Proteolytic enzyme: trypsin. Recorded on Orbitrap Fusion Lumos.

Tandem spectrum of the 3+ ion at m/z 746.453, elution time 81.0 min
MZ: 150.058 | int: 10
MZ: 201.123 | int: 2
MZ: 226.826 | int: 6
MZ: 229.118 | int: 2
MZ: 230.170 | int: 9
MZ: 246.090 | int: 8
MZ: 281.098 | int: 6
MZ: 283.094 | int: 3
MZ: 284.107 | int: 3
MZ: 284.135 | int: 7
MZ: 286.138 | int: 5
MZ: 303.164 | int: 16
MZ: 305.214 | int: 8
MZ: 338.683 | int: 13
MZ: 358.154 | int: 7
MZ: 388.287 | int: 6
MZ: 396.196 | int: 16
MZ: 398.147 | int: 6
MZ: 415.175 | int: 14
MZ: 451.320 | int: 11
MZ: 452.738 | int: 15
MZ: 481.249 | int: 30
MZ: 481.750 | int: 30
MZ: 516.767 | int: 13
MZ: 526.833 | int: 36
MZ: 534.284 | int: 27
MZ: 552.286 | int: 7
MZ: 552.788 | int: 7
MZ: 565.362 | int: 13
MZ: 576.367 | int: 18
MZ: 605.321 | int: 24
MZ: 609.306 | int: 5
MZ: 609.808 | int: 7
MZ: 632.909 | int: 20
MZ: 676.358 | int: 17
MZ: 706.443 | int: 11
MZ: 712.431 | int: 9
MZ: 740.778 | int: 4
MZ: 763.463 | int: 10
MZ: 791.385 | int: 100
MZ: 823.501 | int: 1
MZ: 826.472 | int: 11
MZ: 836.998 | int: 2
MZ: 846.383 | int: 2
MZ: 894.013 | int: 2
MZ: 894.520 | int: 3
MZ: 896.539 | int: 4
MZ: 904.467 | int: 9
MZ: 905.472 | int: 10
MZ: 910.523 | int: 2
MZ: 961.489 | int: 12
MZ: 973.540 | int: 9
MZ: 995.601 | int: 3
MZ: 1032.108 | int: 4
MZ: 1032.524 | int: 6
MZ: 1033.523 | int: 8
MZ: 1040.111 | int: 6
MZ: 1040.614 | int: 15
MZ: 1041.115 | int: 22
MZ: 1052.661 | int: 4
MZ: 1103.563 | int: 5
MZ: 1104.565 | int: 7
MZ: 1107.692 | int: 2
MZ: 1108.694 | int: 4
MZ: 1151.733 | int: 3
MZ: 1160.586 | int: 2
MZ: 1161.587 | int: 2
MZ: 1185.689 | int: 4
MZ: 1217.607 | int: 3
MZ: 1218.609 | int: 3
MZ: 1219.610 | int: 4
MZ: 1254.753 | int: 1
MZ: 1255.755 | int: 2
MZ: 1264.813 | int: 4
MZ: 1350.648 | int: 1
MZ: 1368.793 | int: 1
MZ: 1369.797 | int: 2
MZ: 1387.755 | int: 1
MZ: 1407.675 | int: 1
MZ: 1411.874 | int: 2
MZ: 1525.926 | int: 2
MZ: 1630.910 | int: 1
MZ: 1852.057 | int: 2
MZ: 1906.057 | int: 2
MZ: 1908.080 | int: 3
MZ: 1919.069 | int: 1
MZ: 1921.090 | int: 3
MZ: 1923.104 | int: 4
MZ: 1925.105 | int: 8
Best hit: [TMTpro]-LK[TMTpro]SDVLFNFNK[TMTpro] (99%)
Formula: C86[13C]21H172N18[15N]6O26
Matched intensity: 24%
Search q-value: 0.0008
Neutral mass: 2236.337 Da
Termini: one end was not made by the enzyme
Peak labels: 526.83 = b4++; 632.91 = b6++; 576.37 = b5++; 565.36 = y2; 451.32 = y1; 826.47 = y4; 706.44 = b7++; 763.46 = b8++; 712.43 = y3; 973.54 = y5; 305.21 = tag ion; 740.78 = precursor-NH3+++; 1052.66 = b4; 1264.81 = b6; 1185.69 = y7; 894.52 = b10++ isotope; 1151.73 = b5; 910.52 = y10++; 837.00 = b9++; 894.01 = b10++; 1525.93 = b8; 1411.87 = b7; 1387.76 = y9